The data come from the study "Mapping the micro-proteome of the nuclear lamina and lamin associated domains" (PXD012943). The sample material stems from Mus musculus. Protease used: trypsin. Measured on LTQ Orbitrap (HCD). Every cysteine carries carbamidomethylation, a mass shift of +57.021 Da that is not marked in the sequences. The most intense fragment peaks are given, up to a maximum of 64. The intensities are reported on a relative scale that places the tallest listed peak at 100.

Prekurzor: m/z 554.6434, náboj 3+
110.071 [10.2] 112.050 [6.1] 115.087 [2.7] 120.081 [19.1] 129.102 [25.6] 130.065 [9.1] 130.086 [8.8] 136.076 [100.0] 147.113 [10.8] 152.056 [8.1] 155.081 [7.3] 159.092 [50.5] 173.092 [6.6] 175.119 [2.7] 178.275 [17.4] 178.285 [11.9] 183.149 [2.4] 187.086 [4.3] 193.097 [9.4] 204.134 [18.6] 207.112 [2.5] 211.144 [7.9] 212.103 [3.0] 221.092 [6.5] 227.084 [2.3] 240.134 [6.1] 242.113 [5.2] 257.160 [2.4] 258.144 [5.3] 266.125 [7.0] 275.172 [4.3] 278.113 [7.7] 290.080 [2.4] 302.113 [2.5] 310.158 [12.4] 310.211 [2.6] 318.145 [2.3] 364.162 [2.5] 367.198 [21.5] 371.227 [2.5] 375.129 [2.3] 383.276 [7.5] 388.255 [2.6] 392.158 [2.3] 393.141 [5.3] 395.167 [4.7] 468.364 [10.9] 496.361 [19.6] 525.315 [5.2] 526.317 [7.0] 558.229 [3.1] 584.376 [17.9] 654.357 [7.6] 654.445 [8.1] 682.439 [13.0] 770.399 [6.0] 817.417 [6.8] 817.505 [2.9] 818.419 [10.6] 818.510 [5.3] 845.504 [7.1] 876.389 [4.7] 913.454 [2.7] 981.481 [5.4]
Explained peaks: 147.113 [y1 +K], 388.255 [y3 +QL], 525.315 [y4 +H], 654.357 [y5 +E], 817.417 [y6 +Y], 383.276 [b3 +RLI], 496.361 [b4 +L], 682.439 [b5 +W], 845.504 [b6 +Y], 129.102 [y1-H2O], 130.086 [y1-NH3], 371.227 [y3-NH3], 468.364 [a4], 654.445 [a5], 817.505 [a6], 266.125 [int HQ], 395.167 [int EHQ], 558.229 [int YEHQ], 110.071 [immonium H], 136.076 [immonium Y], 159.092 [immonium W]
Best candidate: RLILWYYEHQLK
Conf.: 85%
Not ruled out: RLILWYYEHLQK, probability 10%
The order of two neighbouring residues is in doubt.
Precursor mass error: -0.3 ppm
Intensity explained: 52%
From protein: CCAAT/enhancer-binding protein zeta (Cebpz, P53569)
Position in protein: 329-340
Species: Mus musculus
Measured neutral mass: 1660.908 Da
Order taken from the database: R1-I3, Q10-L11